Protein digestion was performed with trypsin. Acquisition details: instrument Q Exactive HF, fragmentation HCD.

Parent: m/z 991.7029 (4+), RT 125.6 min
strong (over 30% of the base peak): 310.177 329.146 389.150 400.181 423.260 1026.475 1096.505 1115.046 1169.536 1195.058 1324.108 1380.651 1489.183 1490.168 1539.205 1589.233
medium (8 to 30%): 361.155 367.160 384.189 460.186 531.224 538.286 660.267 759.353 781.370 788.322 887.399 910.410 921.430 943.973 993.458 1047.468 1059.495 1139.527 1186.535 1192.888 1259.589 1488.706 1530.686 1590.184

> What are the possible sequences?
MAGEAAEQVTSEIEEC[+57.0215]GGLDKIENLQNHENEDIYK
Confidence: 99%

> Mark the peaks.
310.177 = y(2)+ | 423.260 = y(3)+ | 538.286 = y(4)+ | 781.370 = y(6)+ | 910.410 = y(7)+ | 1047.468 = y(8)+ | 943.973 = y(15)++ | 1115.046 = y(19)++ | 1195.058 = y(20)++ | 1259.589 = y(21)++ | 1324.108 = y(22)++ | 1380.651 = y(23)++ | 1488.706 = y(25)++ | 1539.205 = y(26)++ | 1026.475 = y(26)+++ | 1059.495 = y(27)+++ | 389.150 = b(4)+ | 460.186 = b(5)+ | 531.224 = b(6)+ | 660.267 = b(7)+ | 788.322 = b(8)+ | 887.399 = b(9)+ | 1186.535 = y(20)-NH3++ | 1530.686 = y(26)-NH3++ | 361.155 = a(4)+ | 329.146 = int(AEQ) | 400.181 = int(AAEQ)

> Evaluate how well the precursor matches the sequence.
From the calculated m/z, 991.7019, an error of +1.0 ppm follows.

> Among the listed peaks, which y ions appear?
y2, y3, y4, y6, y7, y8, y15, y19, y20, y21, y22, y23, y25, y26 and y27.

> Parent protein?
Importin subunit alpha-3 (ima-3, Q19969), residues 434 to 468 (not unique: other genes encoding it, 1).